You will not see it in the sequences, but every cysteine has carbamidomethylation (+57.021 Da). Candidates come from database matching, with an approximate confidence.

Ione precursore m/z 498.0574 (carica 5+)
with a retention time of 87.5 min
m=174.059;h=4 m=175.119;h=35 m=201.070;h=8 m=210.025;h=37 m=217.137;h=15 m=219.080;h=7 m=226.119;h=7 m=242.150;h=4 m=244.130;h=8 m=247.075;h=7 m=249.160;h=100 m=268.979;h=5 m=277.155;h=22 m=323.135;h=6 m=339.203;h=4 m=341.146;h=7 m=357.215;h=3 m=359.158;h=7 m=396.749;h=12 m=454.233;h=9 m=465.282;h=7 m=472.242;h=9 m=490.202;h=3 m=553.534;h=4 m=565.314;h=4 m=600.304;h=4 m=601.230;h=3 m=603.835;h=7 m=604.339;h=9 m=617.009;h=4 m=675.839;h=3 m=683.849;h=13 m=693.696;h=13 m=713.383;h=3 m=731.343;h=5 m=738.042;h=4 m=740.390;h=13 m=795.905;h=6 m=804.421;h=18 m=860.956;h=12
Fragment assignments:
175.119	y1
219.080	internal-MD-CO
242.150	internal-LQ
244.130	internal-DK
247.075	internal-MD
249.160	a2
277.155	b2
357.215	internal-DKL
359.158	internal-DDK
396.749	y6 2+
465.282	y7 2+
472.242	internal-DDKL
603.835	y9 2+
604.339	y9 2+ isotope
617.009	y14 3+
683.849	y10 2+
693.696	y16 3+
740.390	y11 2+
795.905	y12-NH3 2+
804.421	y12 2+
860.956	y13 2+
Peptide call: YLMDDKLQLCNYHHRPVKR
How sure: 99%
Molecular formula: C109H172N34O29S2; Mass error: +1.4 ppm; Matched intensity: 70%; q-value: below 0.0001; Measured neutral mass: 2485.251 Da; Order not shown by the fragments: Y1-L2, N11-Y12, H14-K18

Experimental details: Organisms in this study: Leishmania tarentolae and Trypanosoma cruzi cruzi. The protease here was trypsin. Fragmentation by HCD; spectra measured on Q Exactive.